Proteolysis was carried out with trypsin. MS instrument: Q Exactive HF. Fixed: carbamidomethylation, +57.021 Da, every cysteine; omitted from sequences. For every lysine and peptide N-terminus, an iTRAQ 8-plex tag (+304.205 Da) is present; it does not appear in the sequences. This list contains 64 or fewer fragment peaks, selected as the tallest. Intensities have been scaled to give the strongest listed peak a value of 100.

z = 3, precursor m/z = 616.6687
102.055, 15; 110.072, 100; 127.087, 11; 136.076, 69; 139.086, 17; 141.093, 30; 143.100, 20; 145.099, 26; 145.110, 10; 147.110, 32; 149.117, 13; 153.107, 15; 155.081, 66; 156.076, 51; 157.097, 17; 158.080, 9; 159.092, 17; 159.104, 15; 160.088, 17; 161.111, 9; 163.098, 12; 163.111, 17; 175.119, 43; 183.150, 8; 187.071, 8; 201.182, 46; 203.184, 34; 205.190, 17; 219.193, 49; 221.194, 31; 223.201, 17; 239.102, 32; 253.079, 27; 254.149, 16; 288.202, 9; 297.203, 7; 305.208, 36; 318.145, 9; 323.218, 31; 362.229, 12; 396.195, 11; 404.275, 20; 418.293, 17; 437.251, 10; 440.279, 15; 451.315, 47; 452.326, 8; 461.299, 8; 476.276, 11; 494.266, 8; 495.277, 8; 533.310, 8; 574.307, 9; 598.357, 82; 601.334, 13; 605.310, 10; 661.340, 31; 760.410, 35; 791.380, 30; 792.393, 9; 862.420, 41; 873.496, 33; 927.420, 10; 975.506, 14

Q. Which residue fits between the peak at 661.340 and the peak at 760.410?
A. Here the gap is 99.070, a match for valine (V) with its residue mass of 99.068.

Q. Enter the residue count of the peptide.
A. The peptide has 14 residues.

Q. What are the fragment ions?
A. y1 at 175.119 | y3 at 437.251 | y4 at 574.307 | y5 at 661.340 | y6 at 760.410 | y7 at 873.496 | b1 at 362.229 | b2 at 476.276 | b3 at 605.310 | b5 at 791.380 | b6 at 862.420 | b7 at 975.506 | imm. E at 102.055 | imm. H at 110.072 | imm. Y at 136.076

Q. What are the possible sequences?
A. GNEGEAIIVSHYVR 0.99

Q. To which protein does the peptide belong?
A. Putative DNA-binding protein SMUBP-2-like isoform X1 (C7M84_024489, A0A423U0V3), residues 161 to 174.